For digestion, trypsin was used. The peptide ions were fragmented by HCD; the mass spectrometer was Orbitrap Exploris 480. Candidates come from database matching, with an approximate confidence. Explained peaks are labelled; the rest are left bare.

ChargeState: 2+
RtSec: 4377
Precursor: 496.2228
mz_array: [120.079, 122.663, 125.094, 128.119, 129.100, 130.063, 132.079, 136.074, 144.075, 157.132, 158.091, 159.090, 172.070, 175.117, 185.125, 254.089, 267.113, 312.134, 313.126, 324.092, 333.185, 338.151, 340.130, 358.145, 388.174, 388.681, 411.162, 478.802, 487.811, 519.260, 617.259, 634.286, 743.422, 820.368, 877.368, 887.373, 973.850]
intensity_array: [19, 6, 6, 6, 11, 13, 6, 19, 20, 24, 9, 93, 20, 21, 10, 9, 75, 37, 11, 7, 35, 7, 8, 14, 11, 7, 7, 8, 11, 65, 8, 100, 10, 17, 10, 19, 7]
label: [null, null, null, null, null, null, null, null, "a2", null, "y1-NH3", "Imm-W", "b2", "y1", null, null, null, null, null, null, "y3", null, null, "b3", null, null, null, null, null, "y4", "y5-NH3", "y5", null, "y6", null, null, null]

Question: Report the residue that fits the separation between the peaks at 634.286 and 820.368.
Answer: The gap equals 186.082 and corresponds to tryptophan (W), which has a residue mass of 186.079.

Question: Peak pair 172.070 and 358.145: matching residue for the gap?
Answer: The residue matching the gap of 186.075 is tryptophan (W), residue mass 186.079.

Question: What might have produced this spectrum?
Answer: NGWDWSAR
How sure: 0.99

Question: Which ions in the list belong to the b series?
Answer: b2 and b3.